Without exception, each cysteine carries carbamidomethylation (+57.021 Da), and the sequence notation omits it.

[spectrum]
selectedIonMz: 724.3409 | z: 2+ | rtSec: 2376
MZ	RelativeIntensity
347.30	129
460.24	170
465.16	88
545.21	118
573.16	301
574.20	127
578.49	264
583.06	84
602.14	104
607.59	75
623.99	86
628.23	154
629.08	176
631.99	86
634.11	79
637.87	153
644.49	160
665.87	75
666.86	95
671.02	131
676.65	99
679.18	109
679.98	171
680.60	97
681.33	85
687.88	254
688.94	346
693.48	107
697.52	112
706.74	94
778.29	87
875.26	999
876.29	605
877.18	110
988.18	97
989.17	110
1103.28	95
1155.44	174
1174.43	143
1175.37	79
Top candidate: LCADLPSQDSVSR (probable, 90%)
Elemental formula: C58H98N18O23S
Calculated mass: 1446.6773 Da
Share of listed intensity explained: 43%
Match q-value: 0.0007
Measured neutral mass: 1446.667 Da
Order not fixed by the main ion series: L1-C2, S7-R13
Peak labels: 875.26 (y8), 876.29 (y8 M+1), 573.16 (b5), 460.24 (b4), 1174.43 (y11), 574.20 (b5 M+1), 545.21 (a5 or y5-H2O), 988.18 (y9), 1103.28 (y10), 778.29 (y7), 1175.37 (y11 M+1)

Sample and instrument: Sample origin: Pseudomonas putida KT2440. The sample: strain: KT2440; material: PHA granules; medium: M63 nitrogen-limited minimal medium with 15 mM sodium octanoate; time: 24 hours; extract: glycerol gradient granule isolation. Peptides were produced with trypsin as the protease. For these measurements the instrument was LTQ Orbitrap Velos and fragmentation was done by CID. Fragment tolerance: 0.5 m/z.